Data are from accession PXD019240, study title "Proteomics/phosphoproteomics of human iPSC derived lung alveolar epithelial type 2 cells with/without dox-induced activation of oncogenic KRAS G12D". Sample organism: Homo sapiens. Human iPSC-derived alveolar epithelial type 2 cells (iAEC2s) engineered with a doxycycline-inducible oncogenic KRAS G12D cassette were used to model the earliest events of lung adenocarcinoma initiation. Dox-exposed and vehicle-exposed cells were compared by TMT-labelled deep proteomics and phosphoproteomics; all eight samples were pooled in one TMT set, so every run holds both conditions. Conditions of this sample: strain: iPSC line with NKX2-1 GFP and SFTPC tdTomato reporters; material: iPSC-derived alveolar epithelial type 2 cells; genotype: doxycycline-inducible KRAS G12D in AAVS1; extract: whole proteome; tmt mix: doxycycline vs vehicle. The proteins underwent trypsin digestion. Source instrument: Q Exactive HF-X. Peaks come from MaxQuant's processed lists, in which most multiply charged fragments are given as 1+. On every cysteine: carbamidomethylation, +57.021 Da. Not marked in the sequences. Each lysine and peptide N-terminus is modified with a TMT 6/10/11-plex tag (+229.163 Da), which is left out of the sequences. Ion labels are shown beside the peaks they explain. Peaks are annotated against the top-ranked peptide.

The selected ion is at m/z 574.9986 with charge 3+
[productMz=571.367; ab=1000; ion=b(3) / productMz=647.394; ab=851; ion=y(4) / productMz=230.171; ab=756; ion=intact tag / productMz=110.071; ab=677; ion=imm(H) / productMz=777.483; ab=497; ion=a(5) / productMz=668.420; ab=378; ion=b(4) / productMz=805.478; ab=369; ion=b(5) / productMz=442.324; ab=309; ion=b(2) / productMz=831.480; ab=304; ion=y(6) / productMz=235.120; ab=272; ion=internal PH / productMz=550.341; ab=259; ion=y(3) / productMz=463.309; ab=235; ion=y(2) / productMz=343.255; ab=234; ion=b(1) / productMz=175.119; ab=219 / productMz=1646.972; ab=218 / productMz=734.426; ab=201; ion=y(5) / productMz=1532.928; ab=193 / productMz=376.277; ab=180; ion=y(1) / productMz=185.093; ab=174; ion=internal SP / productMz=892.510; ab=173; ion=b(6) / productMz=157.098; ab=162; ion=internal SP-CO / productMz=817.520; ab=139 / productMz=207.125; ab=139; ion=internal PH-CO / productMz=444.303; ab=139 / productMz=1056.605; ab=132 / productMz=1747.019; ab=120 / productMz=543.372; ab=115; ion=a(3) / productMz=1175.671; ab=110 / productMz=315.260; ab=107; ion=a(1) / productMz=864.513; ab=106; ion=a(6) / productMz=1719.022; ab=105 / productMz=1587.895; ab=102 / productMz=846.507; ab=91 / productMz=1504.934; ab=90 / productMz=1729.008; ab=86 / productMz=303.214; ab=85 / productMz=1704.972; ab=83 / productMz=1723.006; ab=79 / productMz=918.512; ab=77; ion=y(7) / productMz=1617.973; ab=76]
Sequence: LVEPHSPSPSSK
Confidence in the match: 99%
Modifications: only the fixed ones
Chemical formula: C71[13C]8H129N17[15N]2O23
Precursor mass error: +1.3 ppm
Cleavages seen: 11 of 11
Source protein: Zinc finger protein 609 (ZNF609, O15014)
Precursor neutral mass: 1721.974 Da
Order taken from the database: none